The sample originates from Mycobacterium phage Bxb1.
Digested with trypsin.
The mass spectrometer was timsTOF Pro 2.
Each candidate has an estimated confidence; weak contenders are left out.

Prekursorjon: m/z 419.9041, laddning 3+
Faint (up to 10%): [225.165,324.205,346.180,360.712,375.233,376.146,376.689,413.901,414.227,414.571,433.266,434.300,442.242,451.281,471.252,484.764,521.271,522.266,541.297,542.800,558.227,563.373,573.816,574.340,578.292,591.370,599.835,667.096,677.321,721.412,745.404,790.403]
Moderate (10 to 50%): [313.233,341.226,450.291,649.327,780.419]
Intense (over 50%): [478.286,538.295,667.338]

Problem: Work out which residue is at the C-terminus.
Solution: The residue is arginine (R).

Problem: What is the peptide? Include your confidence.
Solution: RIAHLEYTVR
Match probability: 0.99

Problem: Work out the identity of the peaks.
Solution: 313.233: a3 | 324.205: b3-NH3 | 341.226: b3 | 360.712: b6^2 | 375.233: y3 | 413.901: precursor-H2O^3 | 414.227: precursor-NH3^3 | 442.242: b7^2 | 450.291: a4 | 478.286: b4 | 521.271: y4-NH3 | 538.295: y4 | 563.373: a5 | 574.340: b5-NH3 | 591.370: b5 | 649.327: y5-H2O | 667.338: y5 | 780.419: y6

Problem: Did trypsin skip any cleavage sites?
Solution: 1, after R1.